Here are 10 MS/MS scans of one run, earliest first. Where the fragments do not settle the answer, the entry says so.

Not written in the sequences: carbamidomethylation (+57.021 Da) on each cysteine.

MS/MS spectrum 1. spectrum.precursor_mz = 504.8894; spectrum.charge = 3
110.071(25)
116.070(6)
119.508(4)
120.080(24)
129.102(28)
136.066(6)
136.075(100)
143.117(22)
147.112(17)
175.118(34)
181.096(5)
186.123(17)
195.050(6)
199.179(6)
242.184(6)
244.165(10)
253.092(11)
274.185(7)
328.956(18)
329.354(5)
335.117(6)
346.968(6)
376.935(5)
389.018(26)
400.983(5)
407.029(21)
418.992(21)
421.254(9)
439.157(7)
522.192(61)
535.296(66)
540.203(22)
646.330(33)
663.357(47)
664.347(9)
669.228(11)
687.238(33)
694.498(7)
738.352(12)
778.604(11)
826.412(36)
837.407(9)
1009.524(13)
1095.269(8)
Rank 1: HDGETM(ox)YQNFVR (prob. 99%)
Share of listed intensity explained: 63%
Residues whose order the peaks leave open: H1-D2, G3-E4
Peaks accounted for:
175.118 → y1
274.185 → y2
421.254 → y3
535.296 → y4
663.357 → y5
826.412 → y6
253.092 → b2
439.157 → b4
540.203 → b5
687.238 → b6
646.330 → y5-NH3
522.192 → b5-H2O
669.228 → b6-H2O
335.117 → b6-H2O^2
110.071 → imm(H)
120.080 → imm(F)
136.075 → imm(Y)

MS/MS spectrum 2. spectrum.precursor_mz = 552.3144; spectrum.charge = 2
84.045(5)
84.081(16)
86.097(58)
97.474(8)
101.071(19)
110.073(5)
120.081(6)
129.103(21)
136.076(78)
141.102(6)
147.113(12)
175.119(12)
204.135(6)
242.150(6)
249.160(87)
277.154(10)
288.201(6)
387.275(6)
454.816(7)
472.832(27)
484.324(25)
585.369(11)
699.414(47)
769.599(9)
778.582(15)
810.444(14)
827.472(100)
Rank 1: YIQNTPVIR (prob. 99%)
Share of listed intensity explained: 78%
Residues whose order the peaks leave open: Y1-I2
Peaks accounted for:
175.119 → y1
288.201 → y2
387.275 → y3
484.324 → y4
585.369 → y5
699.414 → y6
827.472 → y7
277.154 → b2
810.444 → y7-NH3
249.160 → a2
242.150 → int(IQ)
84.045 → imm(Q-NH3)
86.097 → imm(L/I)
101.071 → imm(Q)
136.076 → imm(Y)

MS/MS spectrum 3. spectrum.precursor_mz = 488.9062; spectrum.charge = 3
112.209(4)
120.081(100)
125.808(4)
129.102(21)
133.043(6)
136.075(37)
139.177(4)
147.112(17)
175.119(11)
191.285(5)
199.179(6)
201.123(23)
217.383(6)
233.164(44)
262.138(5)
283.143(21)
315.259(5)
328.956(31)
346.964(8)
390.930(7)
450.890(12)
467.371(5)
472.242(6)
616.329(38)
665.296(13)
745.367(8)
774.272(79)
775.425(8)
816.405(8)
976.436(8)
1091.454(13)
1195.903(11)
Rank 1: FIIDCAEPKEDK (prob. 99%)
Share of listed intensity explained: 47%
Residues whose order the peaks leave open: F1-I3, P8-E10
Peaks accounted for:
147.112 → y1
262.138 → y2
616.329 → y5
745.367 → y6
816.405 → y7
976.436 → y8
1091.454 → y9
129.102 → y1-H2O
233.164 → a2
120.081 → imm(F)
133.043 → imm(C(cam))

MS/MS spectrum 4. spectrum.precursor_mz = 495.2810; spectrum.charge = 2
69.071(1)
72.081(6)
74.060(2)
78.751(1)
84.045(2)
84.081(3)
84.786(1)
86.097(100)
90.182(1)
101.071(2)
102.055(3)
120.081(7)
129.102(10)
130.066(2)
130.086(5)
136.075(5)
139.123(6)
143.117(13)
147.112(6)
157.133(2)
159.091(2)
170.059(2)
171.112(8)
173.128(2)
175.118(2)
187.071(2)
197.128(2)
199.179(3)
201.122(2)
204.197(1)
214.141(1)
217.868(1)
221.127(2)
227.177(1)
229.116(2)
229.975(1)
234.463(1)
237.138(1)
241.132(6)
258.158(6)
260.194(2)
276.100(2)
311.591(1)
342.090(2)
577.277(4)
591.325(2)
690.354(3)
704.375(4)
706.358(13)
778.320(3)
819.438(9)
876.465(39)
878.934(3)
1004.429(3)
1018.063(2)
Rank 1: IGLDETTIK (prob. 98%)
Share of listed intensity explained: 69%
Residues whose order the peaks leave open: E5-T7
Peaks accounted for:
147.112 → y1
260.194 → y2
591.325 → y5
706.358 → y6
819.438 → y7
876.465 → y8
171.112 → b2
129.102 → y1-H2O
130.086 → y1-NH3
143.117 → a2
201.122 → int(LD-CO)
229.116 → int(LD)
74.060 → imm(T)
84.045 → imm(E-H2O)
84.081 → imm(K-NH3)
86.097 → imm(L/I)
102.055 → imm(E)

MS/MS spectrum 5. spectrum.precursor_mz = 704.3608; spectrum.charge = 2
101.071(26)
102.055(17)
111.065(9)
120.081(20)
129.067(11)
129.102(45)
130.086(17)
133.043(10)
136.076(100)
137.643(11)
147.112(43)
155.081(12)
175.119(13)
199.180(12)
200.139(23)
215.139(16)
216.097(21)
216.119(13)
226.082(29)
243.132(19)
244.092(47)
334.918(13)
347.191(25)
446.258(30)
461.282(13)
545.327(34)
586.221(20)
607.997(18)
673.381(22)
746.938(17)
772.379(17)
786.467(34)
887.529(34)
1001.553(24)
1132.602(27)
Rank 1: ENYNTIQVVAEK (prob. 99%)
Share of listed intensity explained: 63%
Residues whose order the peaks leave open: E1-N2, N4-T5, A10-E11
Peaks accounted for:
147.112 → y1
347.191 → y3
446.258 → y4
545.327 → y5
673.381 → y6
786.467 → y7
1001.553 → y9
244.092 → b2
129.102 → y1-H2O
130.086 → y1-NH3
226.082 → b2-H2O
102.055 → a1
216.097 → a2
215.139 → int(TI)
101.071 → imm(Q)
136.076 → imm(Y)

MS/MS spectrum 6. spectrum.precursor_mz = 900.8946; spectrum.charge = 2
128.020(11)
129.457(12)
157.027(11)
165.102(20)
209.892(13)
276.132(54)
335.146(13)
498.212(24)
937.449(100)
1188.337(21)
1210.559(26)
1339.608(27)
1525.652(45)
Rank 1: FQGEEGDTPQTIYCR (prob. 90%)
Share of listed intensity explained: 76%
Residues whose order the peaks leave open: F1-Q2, G3-E4, G6-T8, P9-I12, C14-R15
Peaks accounted for:
335.146 → y2
498.212 → y3
937.449 → y7
1210.559 → y10
1339.608 → y11
1525.652 → y13
276.132 → b2

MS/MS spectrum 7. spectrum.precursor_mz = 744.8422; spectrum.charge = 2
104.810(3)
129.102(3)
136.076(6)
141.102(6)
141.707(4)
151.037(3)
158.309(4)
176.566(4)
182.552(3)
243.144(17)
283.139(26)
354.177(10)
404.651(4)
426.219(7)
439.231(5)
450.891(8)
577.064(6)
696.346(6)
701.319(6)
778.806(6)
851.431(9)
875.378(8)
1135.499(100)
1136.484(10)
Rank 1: APGQPYSSFDYTR (prob. 90%)
Share of listed intensity explained: 64%
Residues whose order the peaks leave open: A1-Q4, P5-Y6, S8-D10, Y11-R13
Peaks accounted for:
439.231 → y3
875.378 → y7
1135.499 → y9
354.177 → b4
701.319 → b7
141.102 → a2
283.139 → int(PGQ)
136.076 → imm(Y)

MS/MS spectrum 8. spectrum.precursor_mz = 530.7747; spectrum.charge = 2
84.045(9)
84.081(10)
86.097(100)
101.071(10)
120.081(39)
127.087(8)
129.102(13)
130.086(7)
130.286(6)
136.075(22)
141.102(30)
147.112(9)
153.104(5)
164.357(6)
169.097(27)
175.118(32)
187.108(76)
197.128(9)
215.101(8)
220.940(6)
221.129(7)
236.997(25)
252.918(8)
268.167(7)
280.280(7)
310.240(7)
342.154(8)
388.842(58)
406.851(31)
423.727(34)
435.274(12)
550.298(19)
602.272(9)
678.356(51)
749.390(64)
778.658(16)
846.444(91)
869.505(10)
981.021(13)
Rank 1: DVPAQDFIR (prob. 99%)
Share of listed intensity explained: 68%
Residues whose order the peaks leave open: D1-V2, F7-I8
Peaks accounted for:
175.118 → y1
435.274 → y3
550.298 → y4
678.356 → y5
749.390 → y6
846.444 → y7
423.727 → y7^2
215.101 → b2
187.108 → a2
141.102 → int(PA-CO)
169.097 → int(PA)
197.128 → int(VP)
268.167 → int(VPA)
84.045 → imm(Q-NH3)
86.097 → imm(L/I)
101.071 → imm(Q)
120.081 → imm(F)

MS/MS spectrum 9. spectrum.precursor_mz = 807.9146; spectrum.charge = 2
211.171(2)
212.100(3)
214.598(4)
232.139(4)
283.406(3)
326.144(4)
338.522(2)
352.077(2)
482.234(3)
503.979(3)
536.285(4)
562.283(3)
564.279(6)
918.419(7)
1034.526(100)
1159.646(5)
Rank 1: VGPNNVPYIVTNDGR (prob. 60%)
Peaks accounted for:
232.139 → y2
1034.526 → y9
482.234 → b5
564.279 → b6-NH3
326.144 → int(PNN)

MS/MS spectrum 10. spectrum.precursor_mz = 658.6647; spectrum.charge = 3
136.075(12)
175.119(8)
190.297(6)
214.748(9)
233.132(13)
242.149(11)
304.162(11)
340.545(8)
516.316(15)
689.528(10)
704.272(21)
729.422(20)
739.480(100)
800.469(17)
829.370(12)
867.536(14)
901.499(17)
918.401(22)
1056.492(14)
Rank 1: DKEESDIQQTANVLVER (prob. 90%)
Share of listed intensity explained: 32%
Residues whose order the peaks leave open: D1-D6, I7-Q9, N12-V13, L14-V15
Peaks accounted for:
175.119 → y1
304.162 → y2
516.316 → y4
729.422 → y6
800.469 → y7
901.499 → y8
704.272 → b6

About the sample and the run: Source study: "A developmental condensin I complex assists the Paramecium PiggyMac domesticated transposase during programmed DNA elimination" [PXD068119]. Organism: Paramecium tetraurelia. Enzymatic digestion was performed using trypsin. The data come from timsTOF Pro 2.